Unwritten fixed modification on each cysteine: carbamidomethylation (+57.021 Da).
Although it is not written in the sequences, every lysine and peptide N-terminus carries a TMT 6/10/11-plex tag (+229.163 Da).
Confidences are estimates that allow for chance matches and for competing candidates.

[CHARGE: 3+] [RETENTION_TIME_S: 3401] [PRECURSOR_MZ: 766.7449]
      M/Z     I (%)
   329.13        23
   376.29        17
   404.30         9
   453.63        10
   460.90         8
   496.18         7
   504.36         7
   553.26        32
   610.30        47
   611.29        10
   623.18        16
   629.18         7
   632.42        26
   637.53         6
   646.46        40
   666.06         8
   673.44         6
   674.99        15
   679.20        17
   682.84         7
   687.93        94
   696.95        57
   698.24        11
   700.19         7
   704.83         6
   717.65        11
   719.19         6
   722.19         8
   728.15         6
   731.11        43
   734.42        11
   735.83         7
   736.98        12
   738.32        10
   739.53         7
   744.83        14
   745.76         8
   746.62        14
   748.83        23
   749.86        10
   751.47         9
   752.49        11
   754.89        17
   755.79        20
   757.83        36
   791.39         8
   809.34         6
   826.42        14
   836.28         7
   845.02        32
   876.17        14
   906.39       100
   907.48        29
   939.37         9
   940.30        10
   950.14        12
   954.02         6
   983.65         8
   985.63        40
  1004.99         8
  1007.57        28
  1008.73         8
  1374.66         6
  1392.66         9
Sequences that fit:
#1 PIDHDLANWTPAQPLAPGR | 0.99
Modifications: only the fixed ones | Elemental formula: C101[13C]4H161N28[15N]O29 | Calculated monoisotopic mass: 2297.2120 Da | Share of listed intensity explained: 57% | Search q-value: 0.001 | Protein's organism: Homo sapiens | Order taken from the database: P1-D5, A7-N8, P14-L15, P17-R19
Fragment annotation: 906.39 = y9, 687.93 = b10-H2O^2+, 696.95 = b10^2+, 610.30 = y6, 646.46 = b9^2+, 985.63 = b16^2+, 845.02 = b13^2+, 553.26 = b8^2+, 907.48 = y9 isotope, 1007.57 = y10, 329.13 = y3, 746.62 = y14^2+, 950.14 = b15^2+, 453.63 = y9^2+, 611.29 = y6 isotope, 738.32 = y7, 404.30 = b5^2+, 1392.66 = b10, 791.39 = y8-H2O, 1008.73 = y10 isotope, 460.90 = b6^2+, 504.36 = y10^2+, 809.34 = y8, 1374.66 = b10-H2O

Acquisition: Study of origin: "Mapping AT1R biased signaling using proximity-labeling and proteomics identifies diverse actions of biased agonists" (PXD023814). The biological material was derived from Homo sapiens. Recorded for this sample: material: cells (streptavidin-enriched proximity-labeled proteins); genotype: doxycycline-inducible AT1R-APEX overexpression; extract: biotin-streptavidin enrichment; method: TMT multiplexed labeling, Orbitrap. The proteins were cleaved with trypsin. Fragmented using CID. Expect fragment mass errors of up to 0.5 m/z.